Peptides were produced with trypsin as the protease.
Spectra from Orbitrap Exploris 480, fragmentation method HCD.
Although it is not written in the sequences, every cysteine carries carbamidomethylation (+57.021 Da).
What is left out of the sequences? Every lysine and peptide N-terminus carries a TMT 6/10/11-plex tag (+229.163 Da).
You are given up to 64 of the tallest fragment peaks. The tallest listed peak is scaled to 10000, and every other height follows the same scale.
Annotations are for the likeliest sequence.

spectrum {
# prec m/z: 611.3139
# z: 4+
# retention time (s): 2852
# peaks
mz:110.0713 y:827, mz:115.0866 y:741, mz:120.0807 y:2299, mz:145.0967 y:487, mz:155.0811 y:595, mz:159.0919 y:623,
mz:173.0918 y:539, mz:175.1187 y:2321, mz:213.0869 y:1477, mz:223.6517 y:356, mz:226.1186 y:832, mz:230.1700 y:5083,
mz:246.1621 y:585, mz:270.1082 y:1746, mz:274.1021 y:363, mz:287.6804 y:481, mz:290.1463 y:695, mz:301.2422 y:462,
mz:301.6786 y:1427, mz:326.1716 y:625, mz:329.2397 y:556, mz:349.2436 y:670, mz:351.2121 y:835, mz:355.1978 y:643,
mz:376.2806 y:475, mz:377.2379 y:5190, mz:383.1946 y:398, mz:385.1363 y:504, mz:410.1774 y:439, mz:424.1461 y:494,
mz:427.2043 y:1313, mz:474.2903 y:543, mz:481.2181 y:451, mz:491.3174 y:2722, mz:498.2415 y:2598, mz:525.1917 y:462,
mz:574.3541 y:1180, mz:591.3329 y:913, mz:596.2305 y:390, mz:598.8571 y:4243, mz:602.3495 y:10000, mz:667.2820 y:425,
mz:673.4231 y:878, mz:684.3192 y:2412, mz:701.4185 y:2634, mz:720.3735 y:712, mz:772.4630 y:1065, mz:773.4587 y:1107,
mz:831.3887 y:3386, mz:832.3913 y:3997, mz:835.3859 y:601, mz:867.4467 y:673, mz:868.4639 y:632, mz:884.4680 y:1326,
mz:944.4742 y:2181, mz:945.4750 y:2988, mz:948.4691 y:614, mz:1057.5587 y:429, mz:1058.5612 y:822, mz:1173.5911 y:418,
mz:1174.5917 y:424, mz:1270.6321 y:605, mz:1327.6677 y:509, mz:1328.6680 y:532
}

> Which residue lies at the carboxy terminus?
It is arginine (R).

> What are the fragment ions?
175.12 [y1+ +R], 290.15 [y2+ +D], 427.20 [y3+ +H], 498.24 [y4+ +A], 684.32 [y5+ +W], 831.39 [y6+ +F], 944.47 [y7+ +I], 1057.56 [y8+ +I], 377.24 [b1+ +F], 474.29 [b2+ +P], 602.35 [b3+ +Q], 701.42 [b4+ +V], 410.18 [y3-NH3+], 481.22 [y4-NH3+], 349.24 [a1+], 574.35 [a3+], 673.42 [a4+], 145.10 [int AT-CO], 155.08 [int GP], 173.09 [int AT], 213.09 [int PD], 226.12 [int PQ], 270.11 [int DGP], 274.10 [int TGD], 326.17 [int PDI], 383.19 [int GPDI], 385.14 [int DGPD], 110.07 [imm(H)], 120.08 [imm(F)], 159.09 [imm(W)], 230.17 [cleaved tag]

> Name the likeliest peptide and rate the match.
FPQVAATGDGPDIIFWAHDR, probability 0.99

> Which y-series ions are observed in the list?
y1, y2, y3, y4, y5, y6, y7 and y8.

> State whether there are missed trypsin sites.
There are none.

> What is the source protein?
Maltose/maltodextrin-binding periplasmic protein (malE, P0AEX9, Escherichia coli), residues 73 to 92.

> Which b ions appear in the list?
b1, b2, b3 and b4.